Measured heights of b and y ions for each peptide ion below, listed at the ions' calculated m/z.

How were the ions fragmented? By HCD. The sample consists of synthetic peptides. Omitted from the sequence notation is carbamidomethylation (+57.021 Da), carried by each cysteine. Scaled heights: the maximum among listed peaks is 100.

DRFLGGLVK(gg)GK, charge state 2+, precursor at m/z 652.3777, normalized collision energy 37
147.113 25 y1
204.134 79 y2
272.135 15 b2
419.204 3 b3
446.272 77 y3
532.288 11 b4
545.341 13 y4
550.814 3 b9++
589.309 7 b5
594.864 36 y10++
646.331 27 b6
658.425 4 y5
715.446 20 y6
759.415 75 b7
772.468 16 y7
858.483 100 b8
885.552 6 y8
1032.620 8 y9
1100.621 34 b9
1157.643 12 b10

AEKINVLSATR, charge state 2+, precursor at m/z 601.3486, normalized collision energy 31
175.119 5 y1
201.087 8 b2
276.167 1 y2
329.182 13 b3
347.204 4 y3
434.236 20 y4
442.266 32 b4
501.309 57 y9++
547.320 38 y5
556.309 5 b5
565.830 8 y10++
646.388 19 y6
655.377 7 b6
760.431 100 y7
768.461 3 b7
873.515 67 y8
1001.610 11 y9

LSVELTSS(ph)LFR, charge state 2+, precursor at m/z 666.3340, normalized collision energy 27
175.119 34 y1
201.123 78 b2
300.192 19 b3
322.187 32 y2
429.234 65 b4
566.276 44 y9++
689.302 41 y5
790.349 59 y6
903.434 100 y7
1032.476 77 y8
1131.545 31 y9
1218.577 30 y10

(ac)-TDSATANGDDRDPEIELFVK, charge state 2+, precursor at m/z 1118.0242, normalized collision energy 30
147.113 41 y1
246.181 52 y2
346.124 12 b3
393.250 56 y3
417.162 30 b4
506.334 33 y4
518.209 22 b5
623.346 11 y10++
635.376 21 y5
680.859 25 y11++
744.298 27 b14++
748.460 10 y6
800.840 25 b15++
865.361 33 b16++
909.947 10 y16++
921.903 11 b17++
974.556 67 y8
988.982 48 y18++
1089.583 9 y9
1146.466 8 b11
1245.684 12 y10
1261.493 100 b12
1487.588 30 b14
1600.672 11 b15
1729.715 25 b16
1842.799 12 b17

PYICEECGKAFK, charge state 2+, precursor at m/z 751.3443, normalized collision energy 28
147.113 11 y1
261.123 100 b2
294.181 19 y2
365.218 20 y3
374.207 27 b3
493.313 3 y4
534.238 10 b4
550.335 8 y5
564.744 11 y9++
569.239 1 b9++
604.757 11 b10++
621.286 42 y10++
663.281 9 b5
678.292 8 b11++
702.818 34 y11++
710.365 16 y6
792.323 7 b6
839.408 19 y7
952.354 5 b7
968.451 25 y8
1009.375 3 b8
1128.481 84 y9
1137.470 10 b9
1208.507 12 b10
1241.565 60 y10
1355.576 9 b11
1404.629 12 y11

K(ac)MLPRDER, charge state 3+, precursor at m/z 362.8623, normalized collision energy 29
175.119 13 y1
288.148 1 y4++
302.153 5 b2
304.162 62 y2
336.675 30 y5++
393.217 56 y6++
415.237 2 b3
419.188 3 y3
458.737 100 y7++
672.342 3 y5